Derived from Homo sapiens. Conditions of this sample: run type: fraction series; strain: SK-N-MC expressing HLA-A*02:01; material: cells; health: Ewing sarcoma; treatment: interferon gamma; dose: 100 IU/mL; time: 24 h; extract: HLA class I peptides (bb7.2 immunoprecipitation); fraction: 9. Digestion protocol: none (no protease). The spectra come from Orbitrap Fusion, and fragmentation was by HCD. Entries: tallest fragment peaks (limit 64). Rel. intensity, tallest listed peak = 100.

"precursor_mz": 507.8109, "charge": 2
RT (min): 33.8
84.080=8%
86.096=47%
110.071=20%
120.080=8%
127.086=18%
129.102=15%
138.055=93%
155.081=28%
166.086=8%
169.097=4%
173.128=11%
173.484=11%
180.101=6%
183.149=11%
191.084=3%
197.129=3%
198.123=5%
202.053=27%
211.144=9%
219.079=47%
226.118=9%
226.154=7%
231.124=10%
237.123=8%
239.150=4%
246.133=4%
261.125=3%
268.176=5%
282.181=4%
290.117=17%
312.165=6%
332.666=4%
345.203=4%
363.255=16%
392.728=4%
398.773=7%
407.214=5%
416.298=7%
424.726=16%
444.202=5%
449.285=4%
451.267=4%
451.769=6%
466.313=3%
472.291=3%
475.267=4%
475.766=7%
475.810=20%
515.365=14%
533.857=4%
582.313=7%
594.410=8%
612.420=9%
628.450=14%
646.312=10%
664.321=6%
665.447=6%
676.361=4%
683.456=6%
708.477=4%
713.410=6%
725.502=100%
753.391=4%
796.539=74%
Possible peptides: {"AM[+15.9949]APLVRKI": "99%"}
Chemical formula: C45H83N13O11S; Error: +1.6 ppm; Bond coverage: 6 of 8; Stretches of unproven order: R7-I9
Assignments:
84.080=8% (immonium K-NH3)
86.096=47% (immonium L/I)
110.071=20% (?)
120.080=8% (?)
127.086=18% (?)
129.102=15% (?)
138.055=93% (?)
155.081=28% (b2-CH4SO+)
166.086=8% (?)
169.097=4% (internal AP)
173.128=11% (?)
173.484=11% (?)
180.101=6% (?)
183.149=11% (internal PL-CO)
191.084=3% (a2+)
197.129=3% (?)
198.123=5% (?)
202.053=27% (?)
211.144=9% (internal PL)
219.079=47% (b2+)
226.118=9% (b3-CH4SO+)
226.154=7% (?)
231.124=10% (?)
237.123=8% (?)
239.150=4% (?)
246.133=4% (?)
261.125=3% (?)
268.176=5% (?)
282.181=4% (internal APL)
290.117=17% (b3+)
312.165=6% (?)
332.666=4% (?)
345.203=4% (?)
363.255=16% (y6++)
392.728=4% (?)
398.773=7% (y7++)
407.214=5% (?)
416.298=7% (y3+)
424.726=16% (?)
444.202=5% (?)
449.285=4% (?)
451.267=4% (?)
451.769=6% (?)
466.313=3% (internal PLVR)
472.291=3% (y8++)
475.267=4% (?)
475.766=7% (?)
475.810=20% (precursor-CH4SO++)
515.365=14% (y4+)
533.857=4% (?)
582.313=7% (?)
594.410=8% (internal PLVRK)
612.420=9% (?)
628.450=14% (y5+)
646.312=10% (?)
664.321=6% (?)
665.447=6% (?)
676.361=4% (?)
683.456=6% (?)
708.477=4% (y6-NH3+)
713.410=6% (?)
725.502=100% (y6+)
753.391=4% (?)
796.539=74% (y7+)